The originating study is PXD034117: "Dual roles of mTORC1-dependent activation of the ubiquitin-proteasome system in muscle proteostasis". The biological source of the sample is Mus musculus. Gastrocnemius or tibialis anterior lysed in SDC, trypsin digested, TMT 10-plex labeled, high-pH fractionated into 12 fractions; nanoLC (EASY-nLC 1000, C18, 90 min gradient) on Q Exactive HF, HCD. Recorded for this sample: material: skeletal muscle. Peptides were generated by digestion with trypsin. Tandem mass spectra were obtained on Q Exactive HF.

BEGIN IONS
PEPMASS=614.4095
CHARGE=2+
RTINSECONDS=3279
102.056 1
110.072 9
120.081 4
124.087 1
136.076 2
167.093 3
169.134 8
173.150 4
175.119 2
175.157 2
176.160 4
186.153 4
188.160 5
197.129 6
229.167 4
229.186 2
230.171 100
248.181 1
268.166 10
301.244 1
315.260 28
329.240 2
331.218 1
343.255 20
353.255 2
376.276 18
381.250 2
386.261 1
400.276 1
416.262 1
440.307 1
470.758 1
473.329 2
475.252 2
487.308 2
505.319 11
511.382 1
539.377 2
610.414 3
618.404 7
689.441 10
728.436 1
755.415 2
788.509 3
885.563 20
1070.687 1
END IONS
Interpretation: [TMT6plex]-IPVAIEK[TMT6plex] (50%) or [TMT6plex]-LPVALEK[TMT6plex] (50%)
Leucine and isoleucine cannot be told apart here.
Precursor neutral mass: 1226.804 Da
Identified fragments (top candidate): 102.056: imm E; 230.171: whole tag; 268.166: int(PVA); 315.260: a1; 343.255: b1; 376.276: y1; 381.250: int(PVAI); 440.307: b2; 487.308: y2-H2O; 505.319: y2; 511.382: a3; 539.377: b3; 610.414: b4; 618.404: y3; 689.441: y4; 788.509: y5; 885.563: y6